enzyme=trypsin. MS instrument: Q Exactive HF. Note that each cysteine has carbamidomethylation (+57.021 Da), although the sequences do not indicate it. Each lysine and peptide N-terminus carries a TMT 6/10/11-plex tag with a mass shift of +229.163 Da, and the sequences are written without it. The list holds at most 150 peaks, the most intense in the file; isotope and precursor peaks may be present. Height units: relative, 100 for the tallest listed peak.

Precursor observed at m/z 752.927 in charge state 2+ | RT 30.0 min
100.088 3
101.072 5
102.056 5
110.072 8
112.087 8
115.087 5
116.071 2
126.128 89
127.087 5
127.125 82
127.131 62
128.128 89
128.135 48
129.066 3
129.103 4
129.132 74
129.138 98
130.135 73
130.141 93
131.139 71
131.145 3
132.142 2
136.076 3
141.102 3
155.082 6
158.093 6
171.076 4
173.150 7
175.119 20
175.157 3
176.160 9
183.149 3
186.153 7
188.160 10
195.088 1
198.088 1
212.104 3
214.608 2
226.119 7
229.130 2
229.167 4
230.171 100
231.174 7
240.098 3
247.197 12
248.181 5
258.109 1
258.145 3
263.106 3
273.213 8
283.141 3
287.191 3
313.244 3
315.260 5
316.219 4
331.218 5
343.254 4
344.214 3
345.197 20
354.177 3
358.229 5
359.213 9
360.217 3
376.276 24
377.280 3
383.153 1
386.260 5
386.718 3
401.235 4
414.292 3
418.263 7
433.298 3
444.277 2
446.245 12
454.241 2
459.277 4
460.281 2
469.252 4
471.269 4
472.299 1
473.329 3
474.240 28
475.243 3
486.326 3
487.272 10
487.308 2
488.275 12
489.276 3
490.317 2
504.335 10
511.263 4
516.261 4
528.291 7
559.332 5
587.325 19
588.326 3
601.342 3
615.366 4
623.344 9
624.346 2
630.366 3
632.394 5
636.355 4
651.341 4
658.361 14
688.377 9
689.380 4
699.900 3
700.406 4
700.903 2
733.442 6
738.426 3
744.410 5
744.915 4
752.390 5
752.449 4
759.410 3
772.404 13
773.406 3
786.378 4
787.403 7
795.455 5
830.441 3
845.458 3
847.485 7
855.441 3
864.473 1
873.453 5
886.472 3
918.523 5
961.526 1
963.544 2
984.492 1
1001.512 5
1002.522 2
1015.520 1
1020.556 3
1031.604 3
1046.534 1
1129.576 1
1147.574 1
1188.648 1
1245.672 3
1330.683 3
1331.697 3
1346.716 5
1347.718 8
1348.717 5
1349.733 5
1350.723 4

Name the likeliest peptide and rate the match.
DELANTQQK (99%)

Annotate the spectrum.
intact tag (230.171), tag reporter (129.138), tag reporter (130.141), tag reporter (126.128), tag reporter (128.128), tag reporter (127.125), tag reporter (129.132), tag reporter (130.135), tag reporter (131.139), tag reporter (127.131), tag reporter (128.135), b(2) (474.240), y(1) (376.276), b(1) (345.197), b(3) (587.325), b(4) (658.361), b(5) (772.404), a(2) (446.245), y(2) (504.335), intact tag 13C (231.174), y(5) (847.485), y(4) (733.442), a(3) (559.332), Imm-Q (101.072), b(7) (1001.512), precursor-NH3++ (744.410), b(6) (873.453), y(3) (632.394), y(6) (918.523), Imm-E (102.056), y(3)-NH3 (615.366), precursor-NH3++ 13C (744.915), b(2) 13C (475.243), b(6)-H2O (855.441), tag reporter (131.145), y(1) 13C (377.280), a(6) (845.458), b(3) 13C (588.326), y(7) (1031.604), b(5) 13C (773.406), a(4) (630.366), y(2)-H2O (486.326), tag reporter 13C (132.142), y(2)-NH3 (487.308), b(7) 13C (1002.522), b(8) (1129.576), b(7)-NH3 (984.492)

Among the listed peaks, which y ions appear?
y1, y2, y3, y4, y5, y6 and y7.

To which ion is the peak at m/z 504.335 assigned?
What appears at m/z 504.335 is y(2), namely the last 2 residues (QK), charge 1+.